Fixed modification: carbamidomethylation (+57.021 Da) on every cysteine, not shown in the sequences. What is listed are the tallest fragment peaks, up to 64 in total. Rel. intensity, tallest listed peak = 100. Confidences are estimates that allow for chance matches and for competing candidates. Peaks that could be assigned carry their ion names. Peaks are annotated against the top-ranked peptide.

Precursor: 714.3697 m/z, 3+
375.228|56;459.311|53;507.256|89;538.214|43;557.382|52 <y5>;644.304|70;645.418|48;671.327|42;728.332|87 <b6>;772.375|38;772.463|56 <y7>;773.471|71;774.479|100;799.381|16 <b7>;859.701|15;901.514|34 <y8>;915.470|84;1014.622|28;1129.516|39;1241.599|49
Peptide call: MRPDVEAAAADIEQSVGLLR - probable, 90%
PTMs: none
Cleavages seen: 5 of 19
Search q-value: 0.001
Species: Caulobacter vibrioides
Measured neutral mass: 2140.087 Da
Stretches of unproven order: M1-E6, A8-I12, Q14-S15, V16-R20

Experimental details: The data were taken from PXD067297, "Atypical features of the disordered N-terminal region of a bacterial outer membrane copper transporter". The sample derives from Caulobacter vibrioides NA1000. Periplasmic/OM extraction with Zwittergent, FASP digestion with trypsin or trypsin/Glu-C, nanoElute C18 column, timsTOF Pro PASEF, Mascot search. Recorded for this sample: strain: NA1000; medium: PYE. The peptides result from digestion with trypsin. What were the spectra measured on? timsTOF Pro.